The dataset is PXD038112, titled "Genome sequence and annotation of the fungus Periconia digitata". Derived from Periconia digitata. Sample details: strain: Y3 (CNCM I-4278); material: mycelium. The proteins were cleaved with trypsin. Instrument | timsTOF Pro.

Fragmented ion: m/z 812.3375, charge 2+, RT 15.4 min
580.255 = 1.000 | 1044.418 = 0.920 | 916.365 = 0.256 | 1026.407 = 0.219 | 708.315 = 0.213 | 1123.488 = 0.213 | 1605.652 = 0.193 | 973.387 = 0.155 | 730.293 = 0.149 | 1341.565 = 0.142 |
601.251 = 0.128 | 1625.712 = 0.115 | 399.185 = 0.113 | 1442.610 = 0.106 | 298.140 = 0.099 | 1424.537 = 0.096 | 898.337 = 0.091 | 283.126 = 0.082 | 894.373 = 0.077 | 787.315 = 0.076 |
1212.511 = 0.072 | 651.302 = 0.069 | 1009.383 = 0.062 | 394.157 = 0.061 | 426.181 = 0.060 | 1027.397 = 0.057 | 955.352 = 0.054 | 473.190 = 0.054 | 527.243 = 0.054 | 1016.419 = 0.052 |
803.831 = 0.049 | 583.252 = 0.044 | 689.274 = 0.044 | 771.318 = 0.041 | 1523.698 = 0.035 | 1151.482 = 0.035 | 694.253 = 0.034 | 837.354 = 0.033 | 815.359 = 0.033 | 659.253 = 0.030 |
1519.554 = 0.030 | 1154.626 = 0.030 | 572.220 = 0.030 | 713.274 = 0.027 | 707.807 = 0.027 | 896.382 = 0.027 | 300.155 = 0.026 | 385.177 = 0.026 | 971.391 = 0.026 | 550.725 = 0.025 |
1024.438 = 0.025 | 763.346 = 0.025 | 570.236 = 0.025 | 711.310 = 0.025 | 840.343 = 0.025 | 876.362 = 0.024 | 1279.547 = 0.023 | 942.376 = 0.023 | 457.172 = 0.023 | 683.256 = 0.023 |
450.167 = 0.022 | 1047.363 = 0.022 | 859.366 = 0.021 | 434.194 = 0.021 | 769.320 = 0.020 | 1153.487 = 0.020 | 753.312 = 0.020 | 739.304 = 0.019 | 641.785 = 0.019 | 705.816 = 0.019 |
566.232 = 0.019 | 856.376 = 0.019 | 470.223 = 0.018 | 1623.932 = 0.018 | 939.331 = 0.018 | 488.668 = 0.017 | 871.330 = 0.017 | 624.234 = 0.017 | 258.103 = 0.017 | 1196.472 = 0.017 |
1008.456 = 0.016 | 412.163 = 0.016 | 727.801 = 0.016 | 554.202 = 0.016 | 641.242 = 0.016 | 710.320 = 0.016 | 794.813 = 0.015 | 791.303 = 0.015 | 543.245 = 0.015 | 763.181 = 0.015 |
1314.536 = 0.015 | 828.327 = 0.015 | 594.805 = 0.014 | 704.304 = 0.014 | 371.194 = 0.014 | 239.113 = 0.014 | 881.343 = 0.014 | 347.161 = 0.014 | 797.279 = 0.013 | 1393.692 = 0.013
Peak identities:
283.13 → y2
298.14 → internal-PAE
394.16 → y3-H2O
399.19 → internal-PAET
412.16 → y3
473.19 → b4
580.26 → y5
583.25 → b5-H2O
601.25 → b5
651.30 → y6
708.32 → y7
713.27 → b6-NH3
730.29 → b6
769.32 → b7-H2O
787.32 → b7
803.83 → parent-NH3^2
837.35 → y8
876.36 → y9-H2O
894.37 → y9
898.34 → b8-H2O
916.37 → b8
955.35 → b9-H2O
973.39 → b9
1016.42 → a10
1026.41 → b10-H2O
1027.40 → b10-NH3
1044.42 → b10
1151.48 → y11
1212.51 → b12
1279.55 → y12
1341.57 → b13
1442.61 → b14
Proposed peptides:
1. QSEQQEGEGAPAETY [0.99]
Modifications: none; Chemical formula: C66H98N18O30; Calculated monoisotopic mass: 1622.6696 Da; Matched intensity: 68%; Bonds covered: 11 of 14; From protein: 40S ribosomal protein S3 (PDIGIT_LOCUS6129, A0A9W4XIP6); Position in protein: 246-260; Order not shown by the fragments: Q1-E3, P11-A12